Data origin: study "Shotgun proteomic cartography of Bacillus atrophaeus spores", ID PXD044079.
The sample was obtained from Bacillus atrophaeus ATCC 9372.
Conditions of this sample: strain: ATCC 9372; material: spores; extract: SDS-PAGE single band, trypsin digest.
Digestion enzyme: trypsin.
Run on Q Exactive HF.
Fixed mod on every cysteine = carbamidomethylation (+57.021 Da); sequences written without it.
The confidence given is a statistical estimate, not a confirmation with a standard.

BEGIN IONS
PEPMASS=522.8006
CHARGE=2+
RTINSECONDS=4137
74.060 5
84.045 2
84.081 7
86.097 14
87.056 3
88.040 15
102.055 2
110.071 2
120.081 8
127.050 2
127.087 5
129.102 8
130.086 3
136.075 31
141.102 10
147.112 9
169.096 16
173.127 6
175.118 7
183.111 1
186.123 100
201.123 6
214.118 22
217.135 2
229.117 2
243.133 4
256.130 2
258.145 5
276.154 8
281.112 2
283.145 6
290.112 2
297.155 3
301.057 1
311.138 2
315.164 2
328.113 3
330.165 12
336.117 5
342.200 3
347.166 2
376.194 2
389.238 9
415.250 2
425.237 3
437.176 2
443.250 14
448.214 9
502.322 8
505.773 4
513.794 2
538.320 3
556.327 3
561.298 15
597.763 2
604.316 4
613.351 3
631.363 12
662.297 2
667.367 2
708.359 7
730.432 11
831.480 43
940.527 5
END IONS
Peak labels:
  147.112 y1
  276.154 y2
  389.238 y3
  502.322 y4
  631.363 y5
  730.432 y6
  831.480 y7
  214.118 b2
  315.164 b3
  129.102 y1-18
  130.086 y1-17
  258.145 y2-18
  613.351 y5-18
  297.155 b3-18
  87.056 a1
  186.123 a2
  513.794 parent-18^2+
  173.127 int(VT-28)
  183.111 int(VT-18)
  201.123 int(VT)
  229.117 int(VE)
  243.133 int(EL)
  330.165 int(TVE)
  342.200 int(VEL)
  443.250 int(TVEL)
  74.060 imm(T)
  84.045 imm(E-18)
  84.081 imm(K-17)
  86.097 imm(L/I)
  102.055 imm(E)
Rank 1: NVTVELIEK (0.99)
Chemical formula: C46H81N11O16; Monoisotopic mass: 1043.5863 Da; Precursor mass error: +0.4 ppm; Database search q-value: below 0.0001; Protein's organism: Bacillus atrophaeus; Residues the ladder does not order: N1-V2
Probably mixed in: GDYFLTGDR, charge 2, m/z 522.24; its peaks: y1 175.118, b3 336.117, y3 347.166, y4 448.214, y5 561.298